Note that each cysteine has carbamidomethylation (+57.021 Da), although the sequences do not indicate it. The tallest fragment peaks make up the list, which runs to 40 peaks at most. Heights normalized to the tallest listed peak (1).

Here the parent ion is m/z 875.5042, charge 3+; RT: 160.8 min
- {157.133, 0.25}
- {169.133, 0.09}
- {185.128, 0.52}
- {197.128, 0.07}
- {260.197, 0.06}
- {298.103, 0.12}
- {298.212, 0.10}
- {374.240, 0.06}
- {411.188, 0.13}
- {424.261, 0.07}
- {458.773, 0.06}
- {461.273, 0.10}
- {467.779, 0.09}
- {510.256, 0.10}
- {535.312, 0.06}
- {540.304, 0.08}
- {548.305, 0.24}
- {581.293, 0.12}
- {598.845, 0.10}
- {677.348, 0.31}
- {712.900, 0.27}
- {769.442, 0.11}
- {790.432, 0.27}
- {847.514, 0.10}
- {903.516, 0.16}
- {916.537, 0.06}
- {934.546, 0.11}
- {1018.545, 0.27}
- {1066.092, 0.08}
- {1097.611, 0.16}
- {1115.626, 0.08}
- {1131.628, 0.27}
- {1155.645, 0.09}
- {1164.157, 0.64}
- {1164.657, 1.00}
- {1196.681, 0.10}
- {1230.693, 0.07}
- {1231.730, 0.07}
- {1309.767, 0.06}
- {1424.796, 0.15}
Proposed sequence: ALLPVANRPVLSYVLDLLESSNLK
Est. probability: 99%
Other possibilities: none found
Measured neutral mass: 2623.491 Da
Order taken from the database: A1-L2, A6-Y13, L23-K24
Ions assigned:
1164.657 y21 2+ isotope
1164.157 y21 2+
185.128 b2
677.348 y6
1131.628 y10
1018.545 y9
790.432 y7
157.133 a2
548.305 y5
903.516 y8
298.212 b3
461.273 y4
1155.645 y21-NH3 2+
169.133 internal-PV-CO
1066.092 y19 2+
1115.626 y20 2+
1230.693 y11
197.128 internal-PV
374.240 y3
260.197 y2

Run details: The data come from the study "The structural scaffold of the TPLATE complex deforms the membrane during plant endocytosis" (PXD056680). This one is from Arabidopsis thaliana. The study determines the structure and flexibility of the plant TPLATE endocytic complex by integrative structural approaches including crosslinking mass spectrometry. Cleavage enzyme: trypsin.